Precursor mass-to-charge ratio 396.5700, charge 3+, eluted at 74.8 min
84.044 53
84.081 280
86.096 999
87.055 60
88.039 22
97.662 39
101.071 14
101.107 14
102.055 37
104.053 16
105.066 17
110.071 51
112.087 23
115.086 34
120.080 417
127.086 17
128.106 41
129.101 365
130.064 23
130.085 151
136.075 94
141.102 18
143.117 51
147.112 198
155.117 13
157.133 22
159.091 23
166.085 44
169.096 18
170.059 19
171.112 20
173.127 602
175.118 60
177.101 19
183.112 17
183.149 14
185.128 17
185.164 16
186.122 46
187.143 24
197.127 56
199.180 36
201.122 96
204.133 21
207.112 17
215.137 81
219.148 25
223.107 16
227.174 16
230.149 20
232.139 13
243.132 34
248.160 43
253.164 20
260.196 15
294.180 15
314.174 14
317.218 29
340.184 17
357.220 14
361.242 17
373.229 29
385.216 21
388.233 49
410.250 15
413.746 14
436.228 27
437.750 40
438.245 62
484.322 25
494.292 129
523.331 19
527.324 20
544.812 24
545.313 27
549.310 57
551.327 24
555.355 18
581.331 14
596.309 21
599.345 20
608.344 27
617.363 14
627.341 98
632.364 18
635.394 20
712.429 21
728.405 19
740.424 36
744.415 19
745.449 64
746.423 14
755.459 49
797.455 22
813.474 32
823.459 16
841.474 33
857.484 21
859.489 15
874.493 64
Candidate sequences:
1. SIIELRDITK [secure, 99%]
Modified residues: none; Theoretical neutral mass: 1186.6921 Da; Bond coverage: 8 of 9; Neutral mass: 1186.688 Da; Stretches of unproven order: S1-I2
Labelled peaks:
86.10  immonium L/I
173.13  a2
129.10  y1-H2O
84.08  immonium K-NH3
147.11  y1
130.09  y1-NH3
494.29  y8++
201.12  b2
215.14  internal IT
874.49  y7
745.45  y6
197.13  internal IT-H2O
84.04  immonium E-H2O
248.16  y2
437.75  y7++
102.06  immonium E
199.18  internal II-CO
243.13  internal IE
373.23  y6++
187.14  internal IT-CO
112.09  immonium R-NH3
88.04  immonium D
712.43  b6
385.22  internal LRD
230.15  y2-H2O
632.36  y5
361.24  y3
183.11  b2-H2O
227.17  internal II
101.11  immonium K

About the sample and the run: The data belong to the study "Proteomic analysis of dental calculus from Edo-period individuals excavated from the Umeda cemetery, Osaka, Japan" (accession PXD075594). Sample details: organism: Homo sapiens; material: dental calculus (archaeological). The protease here was trypsin. Precursors were fragmented using HCD; instrument: Q Exactive Plus.